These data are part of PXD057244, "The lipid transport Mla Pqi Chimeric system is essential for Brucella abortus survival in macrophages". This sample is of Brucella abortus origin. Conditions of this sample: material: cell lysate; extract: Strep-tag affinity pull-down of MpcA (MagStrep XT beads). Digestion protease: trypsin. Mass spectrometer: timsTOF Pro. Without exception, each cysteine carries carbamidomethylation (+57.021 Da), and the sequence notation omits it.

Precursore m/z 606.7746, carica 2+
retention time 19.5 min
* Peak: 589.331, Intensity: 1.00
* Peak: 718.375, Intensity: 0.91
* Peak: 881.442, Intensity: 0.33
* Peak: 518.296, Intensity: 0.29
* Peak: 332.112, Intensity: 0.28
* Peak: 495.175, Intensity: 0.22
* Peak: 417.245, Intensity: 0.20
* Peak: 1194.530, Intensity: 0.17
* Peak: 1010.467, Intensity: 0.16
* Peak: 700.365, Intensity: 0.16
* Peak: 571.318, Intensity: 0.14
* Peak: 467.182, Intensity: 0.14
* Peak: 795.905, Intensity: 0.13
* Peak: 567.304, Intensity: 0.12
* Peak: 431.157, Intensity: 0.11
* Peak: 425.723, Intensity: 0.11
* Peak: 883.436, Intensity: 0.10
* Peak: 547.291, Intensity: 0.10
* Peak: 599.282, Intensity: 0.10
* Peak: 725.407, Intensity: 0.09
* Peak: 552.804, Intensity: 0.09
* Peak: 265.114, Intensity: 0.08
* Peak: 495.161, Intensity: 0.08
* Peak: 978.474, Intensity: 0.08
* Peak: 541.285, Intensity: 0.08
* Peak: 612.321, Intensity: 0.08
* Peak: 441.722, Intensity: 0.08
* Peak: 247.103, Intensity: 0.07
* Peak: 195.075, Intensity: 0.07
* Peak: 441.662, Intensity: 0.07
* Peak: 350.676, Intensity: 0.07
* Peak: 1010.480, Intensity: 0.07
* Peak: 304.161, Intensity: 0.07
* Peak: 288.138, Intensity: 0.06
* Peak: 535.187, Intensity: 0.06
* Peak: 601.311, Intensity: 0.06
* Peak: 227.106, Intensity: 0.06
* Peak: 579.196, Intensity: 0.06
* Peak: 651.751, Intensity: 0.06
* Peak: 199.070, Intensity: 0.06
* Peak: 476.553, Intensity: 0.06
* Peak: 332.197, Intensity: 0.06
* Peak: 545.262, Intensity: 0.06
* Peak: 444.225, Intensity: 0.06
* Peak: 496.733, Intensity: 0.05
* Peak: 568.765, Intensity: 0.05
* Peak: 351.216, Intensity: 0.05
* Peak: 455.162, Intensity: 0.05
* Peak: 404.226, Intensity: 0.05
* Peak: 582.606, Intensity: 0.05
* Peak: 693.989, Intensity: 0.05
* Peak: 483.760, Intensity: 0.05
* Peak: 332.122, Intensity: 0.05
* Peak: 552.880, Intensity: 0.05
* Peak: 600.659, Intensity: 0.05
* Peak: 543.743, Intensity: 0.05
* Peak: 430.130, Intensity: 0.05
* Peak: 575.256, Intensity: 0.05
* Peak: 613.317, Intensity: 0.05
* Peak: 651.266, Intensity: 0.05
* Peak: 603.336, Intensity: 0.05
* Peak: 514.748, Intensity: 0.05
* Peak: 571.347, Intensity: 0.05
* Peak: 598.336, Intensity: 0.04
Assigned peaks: y2 = 304.16; y3 = 417.25; y4 = 518.30; y5 = 589.33; y6 = 718.38; y7 = 881.44; y8 = 1010.48; b3 = 332.11; b4 = 495.18; y5-H2O = 571.32; y6-H2O = 700.37; y8-H2O 2+ = 496.73
Possible identities:
* SDEYEATLER (prob. 99%)
Modifications: none; Chemical formula: C50H77N13O22; Theoretical neutral mass: 1211.5306 Da; Share of listed intensity explained: 50%; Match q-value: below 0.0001; Precursor neutral mass: 1211.535 Da; Order not shown by the fragments: S1-D2, E9-R10
Probable co-eluting peptide: VKLENEHEIIAHTAGR/3 at m/z 606.33, with y4 = 404.23; y5 = 541.29; y6 = 612.32; y7 = 725.41